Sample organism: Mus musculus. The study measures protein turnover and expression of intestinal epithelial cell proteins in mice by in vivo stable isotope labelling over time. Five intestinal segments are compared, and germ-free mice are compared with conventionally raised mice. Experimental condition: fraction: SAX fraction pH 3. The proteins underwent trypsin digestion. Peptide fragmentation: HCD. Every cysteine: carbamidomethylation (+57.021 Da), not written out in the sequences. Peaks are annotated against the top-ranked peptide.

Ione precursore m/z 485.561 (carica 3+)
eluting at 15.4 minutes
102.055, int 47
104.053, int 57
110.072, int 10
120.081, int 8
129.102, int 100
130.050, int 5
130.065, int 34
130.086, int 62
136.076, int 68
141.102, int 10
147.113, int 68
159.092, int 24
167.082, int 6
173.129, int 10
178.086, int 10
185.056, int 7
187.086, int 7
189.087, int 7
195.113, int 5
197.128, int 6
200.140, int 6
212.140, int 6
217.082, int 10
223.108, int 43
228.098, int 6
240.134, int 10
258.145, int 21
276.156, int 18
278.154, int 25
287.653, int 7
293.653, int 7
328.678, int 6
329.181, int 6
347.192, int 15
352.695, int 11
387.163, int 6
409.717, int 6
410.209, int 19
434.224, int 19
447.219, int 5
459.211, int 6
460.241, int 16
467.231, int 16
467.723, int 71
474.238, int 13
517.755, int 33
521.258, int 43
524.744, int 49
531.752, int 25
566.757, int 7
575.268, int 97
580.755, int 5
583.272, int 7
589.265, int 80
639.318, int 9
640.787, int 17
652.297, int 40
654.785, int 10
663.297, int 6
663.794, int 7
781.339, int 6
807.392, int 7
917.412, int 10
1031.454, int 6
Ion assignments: 102.055 = immonium E | 104.053 = immonium M | 129.102 = y1-H2O | 130.086 = y1-NH3 | 136.076 = immonium Y | 147.113 = y1 | 278.154 = y2 | 328.678 = b5 2+ | 387.163 = b3 | 410.209 = b6 2+ | 447.219 = y10 3+ | 459.211 = b7-NH3 2+ | 467.723 = b7 2+ | 524.744 = b8 2+ | 580.755 = b9-NH3 2+ | 589.265 = b9 2+ | 639.318 = b5-NH3 | 654.785 = b10 2+ | 917.412 = b7-NH3 | 1031.454 = b8-NH3
Possible sequences:
1) DDRIRYDNEMK, 99%
Theoretical neutral mass: 1453.6620 Da
Explained intensity: 51%
Bonds covered: 8 of 10
Protein match: Transcription factor A, mitochondrial (Tfam, P40630)
Location: 205-215
Organism: Mus musculus
Precursor neutral mass: 1453.661 Da